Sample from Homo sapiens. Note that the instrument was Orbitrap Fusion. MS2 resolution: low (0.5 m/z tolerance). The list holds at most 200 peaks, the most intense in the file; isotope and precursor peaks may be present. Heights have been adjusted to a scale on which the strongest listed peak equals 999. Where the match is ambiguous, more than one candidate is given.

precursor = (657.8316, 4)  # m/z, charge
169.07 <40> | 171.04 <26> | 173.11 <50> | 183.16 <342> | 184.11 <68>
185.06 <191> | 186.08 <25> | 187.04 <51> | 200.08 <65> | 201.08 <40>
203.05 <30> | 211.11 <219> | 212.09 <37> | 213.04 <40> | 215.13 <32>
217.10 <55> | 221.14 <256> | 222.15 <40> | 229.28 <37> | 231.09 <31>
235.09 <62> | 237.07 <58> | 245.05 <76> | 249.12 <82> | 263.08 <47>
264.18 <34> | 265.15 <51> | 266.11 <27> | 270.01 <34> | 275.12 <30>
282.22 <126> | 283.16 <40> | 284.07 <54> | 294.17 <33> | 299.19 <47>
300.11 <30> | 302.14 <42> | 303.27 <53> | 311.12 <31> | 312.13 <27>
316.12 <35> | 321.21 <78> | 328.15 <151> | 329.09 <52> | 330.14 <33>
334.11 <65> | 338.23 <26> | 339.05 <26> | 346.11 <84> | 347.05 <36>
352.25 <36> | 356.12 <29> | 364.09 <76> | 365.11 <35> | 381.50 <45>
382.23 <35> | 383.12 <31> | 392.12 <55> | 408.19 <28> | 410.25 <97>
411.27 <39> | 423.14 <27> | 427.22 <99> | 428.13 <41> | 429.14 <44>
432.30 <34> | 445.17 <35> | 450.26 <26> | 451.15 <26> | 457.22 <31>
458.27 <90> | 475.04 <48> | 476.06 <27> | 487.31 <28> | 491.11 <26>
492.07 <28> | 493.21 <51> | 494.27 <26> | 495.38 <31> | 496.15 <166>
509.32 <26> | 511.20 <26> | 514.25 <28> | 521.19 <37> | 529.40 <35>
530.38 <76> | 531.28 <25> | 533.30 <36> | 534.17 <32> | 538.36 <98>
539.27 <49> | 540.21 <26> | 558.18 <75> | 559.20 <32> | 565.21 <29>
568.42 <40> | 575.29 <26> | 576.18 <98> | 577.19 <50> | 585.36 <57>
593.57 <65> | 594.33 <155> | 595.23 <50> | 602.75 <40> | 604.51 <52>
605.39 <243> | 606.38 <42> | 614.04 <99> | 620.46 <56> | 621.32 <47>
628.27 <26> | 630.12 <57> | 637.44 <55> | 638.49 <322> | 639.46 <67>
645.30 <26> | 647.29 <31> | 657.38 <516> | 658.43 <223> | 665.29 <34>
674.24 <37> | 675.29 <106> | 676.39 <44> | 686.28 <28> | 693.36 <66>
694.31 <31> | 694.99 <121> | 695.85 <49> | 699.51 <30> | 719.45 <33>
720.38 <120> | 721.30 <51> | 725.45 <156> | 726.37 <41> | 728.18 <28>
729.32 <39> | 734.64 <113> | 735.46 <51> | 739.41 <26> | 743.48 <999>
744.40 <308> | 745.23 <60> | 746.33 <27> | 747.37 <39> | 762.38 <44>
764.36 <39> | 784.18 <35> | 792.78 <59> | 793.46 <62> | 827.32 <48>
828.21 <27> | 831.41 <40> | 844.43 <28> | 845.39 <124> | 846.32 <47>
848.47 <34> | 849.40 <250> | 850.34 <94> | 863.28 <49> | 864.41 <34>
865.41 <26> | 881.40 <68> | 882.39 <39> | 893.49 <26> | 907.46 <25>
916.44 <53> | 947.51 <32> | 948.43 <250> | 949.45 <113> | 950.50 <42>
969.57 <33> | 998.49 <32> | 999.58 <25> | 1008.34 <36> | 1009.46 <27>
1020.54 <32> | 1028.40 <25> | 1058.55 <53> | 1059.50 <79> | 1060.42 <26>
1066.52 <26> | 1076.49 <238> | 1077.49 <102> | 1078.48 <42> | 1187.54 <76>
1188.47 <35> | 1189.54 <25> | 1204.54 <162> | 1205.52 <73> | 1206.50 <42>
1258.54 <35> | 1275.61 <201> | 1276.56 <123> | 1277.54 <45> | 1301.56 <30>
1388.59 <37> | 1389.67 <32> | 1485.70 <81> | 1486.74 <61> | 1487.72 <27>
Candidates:
- TFDETVSTYVPLAQQVEDFHK[Label:13C(6)15N(2)]R[Label:13C(6)15N(4)] (confidence 0.99)
Share of listed intensity explained: 39%
Cleavages seen: 18 of 21
Organism: Homo sapiens
Measured neutral mass: 2627.297 Da
Fragment matches:
185.06	y1
221.14	a2
249.12	b2
321.21	y2
346.11	b3-H2O
364.09	b3
458.27	y3
493.21	b4
496.15	y12^3
576.18	b5-H2O
577.19	b5-H2O iso1
594.33	b5
595.23	b5 iso1
605.39	y4
606.38	y4 iso1
638.49	y10^2
675.29	b6-H2O
676.39	b6-H2O iso1
693.36	b6
694.31	b6 iso1
694.99	y11^2
720.38	y5
721.30	y5 iso1
743.48	y12^2
849.40	y6
850.34	y6 iso1
881.40	b8
882.39	b8 iso1
948.43	y7
949.45	y7 iso1
1076.49	y8
1077.49	y8 iso1
1204.54	y9
1205.52	y9 iso1
1275.61	y10
1276.56	y10 iso1
1485.70	y12
1486.74	y12 iso1